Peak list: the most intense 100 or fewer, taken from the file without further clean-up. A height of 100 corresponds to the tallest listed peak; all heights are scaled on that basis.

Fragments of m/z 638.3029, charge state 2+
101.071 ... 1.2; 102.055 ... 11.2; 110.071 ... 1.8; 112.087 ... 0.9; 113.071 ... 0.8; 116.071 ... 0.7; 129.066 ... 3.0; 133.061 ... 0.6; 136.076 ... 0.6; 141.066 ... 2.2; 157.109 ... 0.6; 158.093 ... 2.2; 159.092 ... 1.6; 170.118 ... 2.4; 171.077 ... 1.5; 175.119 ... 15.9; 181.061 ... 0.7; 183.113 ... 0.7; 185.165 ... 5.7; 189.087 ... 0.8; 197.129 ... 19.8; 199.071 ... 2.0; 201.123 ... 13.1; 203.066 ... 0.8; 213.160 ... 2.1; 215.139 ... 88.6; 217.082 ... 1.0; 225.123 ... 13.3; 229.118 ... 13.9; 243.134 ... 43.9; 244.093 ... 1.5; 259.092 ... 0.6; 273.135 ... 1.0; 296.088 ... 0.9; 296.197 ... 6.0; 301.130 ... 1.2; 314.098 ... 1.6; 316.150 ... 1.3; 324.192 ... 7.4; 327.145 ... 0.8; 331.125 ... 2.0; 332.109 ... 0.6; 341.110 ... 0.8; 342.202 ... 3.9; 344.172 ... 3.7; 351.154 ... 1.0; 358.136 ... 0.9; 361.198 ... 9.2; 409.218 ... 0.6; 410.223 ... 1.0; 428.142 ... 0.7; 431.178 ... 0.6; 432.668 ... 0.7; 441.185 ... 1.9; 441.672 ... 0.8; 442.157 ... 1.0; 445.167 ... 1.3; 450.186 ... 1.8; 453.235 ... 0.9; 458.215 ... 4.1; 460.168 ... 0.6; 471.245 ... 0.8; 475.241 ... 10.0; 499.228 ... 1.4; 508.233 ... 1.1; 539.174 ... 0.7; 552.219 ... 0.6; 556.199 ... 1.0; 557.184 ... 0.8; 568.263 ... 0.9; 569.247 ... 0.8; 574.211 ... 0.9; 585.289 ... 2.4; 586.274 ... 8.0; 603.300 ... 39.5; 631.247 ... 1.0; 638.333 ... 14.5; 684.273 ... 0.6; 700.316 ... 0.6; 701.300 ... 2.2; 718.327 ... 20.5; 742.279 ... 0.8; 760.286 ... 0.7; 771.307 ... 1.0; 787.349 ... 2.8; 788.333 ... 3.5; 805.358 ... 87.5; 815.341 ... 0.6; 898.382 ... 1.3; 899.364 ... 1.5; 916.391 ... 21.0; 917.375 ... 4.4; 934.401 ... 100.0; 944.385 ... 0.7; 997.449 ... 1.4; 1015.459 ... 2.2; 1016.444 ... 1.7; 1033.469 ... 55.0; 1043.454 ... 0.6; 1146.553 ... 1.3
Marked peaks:
  101.071 Imm-Q
  102.055 a1
  112.087 Imm-R-NH3
  157.109 y1-H2O
  158.093 y1-NH3
  159.092 Imm-W
  175.119 y1
  185.165 internal LV-CO
  189.087 internal ES-CO
  199.071 internal ES-H2O
  201.123 internal VE-CO
  203.066 internal SD
  213.160 internal LV
  215.139 a2
  217.082 internal ES
  225.123 b2-H2O
  229.118 internal VE
  243.134 b2
  244.093 internal DQ
  273.135 internal NW-CO
  301.130 internal NW
  314.098 internal ESD-H2O
  316.150 internal VES
  324.192 b3-H2O
  331.125 internal SDQ
  332.109 internal ESD
  342.202 b3
  344.172 y2-NH3
  351.154 y5-NH3++
  358.136 internal DQN
  361.198 y2
  431.178 internal VESD
  445.167 internal SDQN
  453.235 b4-H2O
  458.215 y3-NH3
  460.168 internal ESDQ
  471.245 b4
  475.241 y3
  508.233 y8-H2O++
  585.289 y4-H2O
  586.274 y4-NH3
  603.300 y4
  700.316 y5-H2O
  701.300 y5-NH3
  718.327 y5
  787.349 y6-H2O
  788.333 y6-NH3
  805.358 y6
  898.382 b8-NH3
  916.391 y7-H2O
  917.375 y7-NH3
  934.401 y7
  1015.459 y8-H2O
  1016.444 y8-NH3
  1033.469 y8
  1146.553 y9
Shortlist:
1. ELVESDQNWR, 0.99
Theoretical neutral mass: 1274.5891 Da
Precursor error: +1.7 ppm
Cleavages seen: 9 of 9
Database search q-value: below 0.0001
Neutral mass: 1274.591 Da
Residues the ladder does not order: none

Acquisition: The proteins had been digested by trypsin. The spectra were recorded with HCD fragmentation.